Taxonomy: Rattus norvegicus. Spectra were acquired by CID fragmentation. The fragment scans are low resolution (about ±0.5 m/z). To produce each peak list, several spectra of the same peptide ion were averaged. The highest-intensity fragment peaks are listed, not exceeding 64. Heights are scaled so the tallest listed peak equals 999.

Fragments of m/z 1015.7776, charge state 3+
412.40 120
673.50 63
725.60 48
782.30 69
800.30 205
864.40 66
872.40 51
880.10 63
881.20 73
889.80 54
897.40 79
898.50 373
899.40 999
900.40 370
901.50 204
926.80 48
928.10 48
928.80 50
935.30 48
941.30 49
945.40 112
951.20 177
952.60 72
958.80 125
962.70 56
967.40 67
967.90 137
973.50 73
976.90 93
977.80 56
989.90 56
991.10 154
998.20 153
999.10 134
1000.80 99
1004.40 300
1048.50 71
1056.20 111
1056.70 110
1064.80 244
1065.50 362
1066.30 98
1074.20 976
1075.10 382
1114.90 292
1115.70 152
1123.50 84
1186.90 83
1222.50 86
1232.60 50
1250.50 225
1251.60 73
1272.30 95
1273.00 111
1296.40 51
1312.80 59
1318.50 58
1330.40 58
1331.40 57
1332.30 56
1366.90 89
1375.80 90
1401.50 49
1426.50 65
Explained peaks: 412.40 y4, 899.40 y8, 1401.50 y12, 898.50 y15 2+ +PHC[Carbamidomethyl], 962.70 y16 2+ +K, 991.10 y17 2+ +G, 1123.50 y19 2+ +QH, 1375.80 y23 2+, 951.20 y24 3+ +T, 800.30 b7, 1065.50 b9 +QH, 1250.50 b11 +GK, 872.40 b15 2+, 952.60 b16 2+ +C[Carbamidomethyl], 1074.20 b18 2+ +QD, 1186.90 b20 2+ +PE, 782.30 b7-H2O, 1048.50 b9-NH3, 1232.60 b11-H2O, 1222.50 y21-H2O 2+ or a11, 900.40 y8 M+1, 1066.30 b9 M+1, 1251.60 b11 M+1
Likeliest peptide: GHTC[Carbamidomethyl]KTDQHGKPHC[Carbamidomethyl]VC[Carbamidomethyl]QDPETC[Carbamidomethyl]PPAK (confidence 99%)
Calculated mass: 3044.3110 Da
Bond coverage: 12 of 25
Source protein: SPARC-like protein 1 (Sparcl1, P24054)
Position in protein: 411-436
Protein's organism: Rattus norvegicus
Order not shown by the fragments: G1-H2, C4-D7, Q8-H9, P12-C14, Q17-D18, P19-E20, T21-C22, P23-K26